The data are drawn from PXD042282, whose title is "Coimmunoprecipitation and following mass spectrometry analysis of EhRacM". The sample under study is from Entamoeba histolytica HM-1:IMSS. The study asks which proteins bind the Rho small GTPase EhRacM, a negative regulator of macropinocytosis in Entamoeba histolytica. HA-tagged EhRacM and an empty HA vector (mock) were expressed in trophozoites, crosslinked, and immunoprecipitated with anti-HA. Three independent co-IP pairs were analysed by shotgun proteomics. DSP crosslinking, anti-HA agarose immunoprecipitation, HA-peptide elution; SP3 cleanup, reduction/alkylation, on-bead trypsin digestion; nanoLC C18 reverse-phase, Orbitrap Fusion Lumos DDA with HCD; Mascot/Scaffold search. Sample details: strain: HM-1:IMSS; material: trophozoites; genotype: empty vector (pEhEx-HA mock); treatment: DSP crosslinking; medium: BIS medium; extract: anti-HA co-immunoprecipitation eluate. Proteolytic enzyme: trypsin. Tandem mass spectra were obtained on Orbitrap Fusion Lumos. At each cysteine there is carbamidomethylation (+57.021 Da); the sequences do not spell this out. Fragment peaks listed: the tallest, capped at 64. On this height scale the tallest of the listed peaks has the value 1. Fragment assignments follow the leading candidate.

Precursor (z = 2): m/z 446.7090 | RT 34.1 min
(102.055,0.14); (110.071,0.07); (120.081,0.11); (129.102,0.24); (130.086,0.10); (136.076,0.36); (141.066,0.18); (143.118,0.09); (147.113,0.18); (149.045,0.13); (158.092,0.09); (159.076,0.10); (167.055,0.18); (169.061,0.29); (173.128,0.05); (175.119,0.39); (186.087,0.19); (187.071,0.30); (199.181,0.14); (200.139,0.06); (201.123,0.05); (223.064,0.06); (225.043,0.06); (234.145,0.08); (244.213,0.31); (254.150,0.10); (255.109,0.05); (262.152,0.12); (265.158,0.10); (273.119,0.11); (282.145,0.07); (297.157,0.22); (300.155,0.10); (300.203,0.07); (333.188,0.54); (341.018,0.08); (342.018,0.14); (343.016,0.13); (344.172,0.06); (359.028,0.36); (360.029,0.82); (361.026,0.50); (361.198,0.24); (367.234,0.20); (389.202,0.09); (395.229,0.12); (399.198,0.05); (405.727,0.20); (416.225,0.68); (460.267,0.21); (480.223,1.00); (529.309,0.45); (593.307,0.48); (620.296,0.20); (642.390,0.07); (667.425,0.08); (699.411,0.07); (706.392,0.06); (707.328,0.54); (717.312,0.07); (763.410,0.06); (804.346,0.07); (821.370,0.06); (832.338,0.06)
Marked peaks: 707.328: y5, 175.119: y1, 169.061: b2-NH3, 361.198: y2, 460.267: y3, 620.296: y4, 186.087: b2, 273.119: b3, 158.092: a2, 804.346: y6-NH3, 344.172: y2-NH3, 821.370: y6, 255.109: b3-H2O
Shortlist:
- ANSCVWR (confidence 0.99)
Elemental formula: C37H57N13O11S
Calculated monoisotopic mass: 891.4021 Da
Error: +1.5 ppm
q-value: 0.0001
Species: Entamoeba histolytica
Probably co-isolated: EGLIM[+15.9949]ASR [z=2] - 187.071: b2, 262.152: y2, 300.155: b3, 333.188: y3, 480.223: y4, 593.307: y5, 706.392: y6, 763.410: y7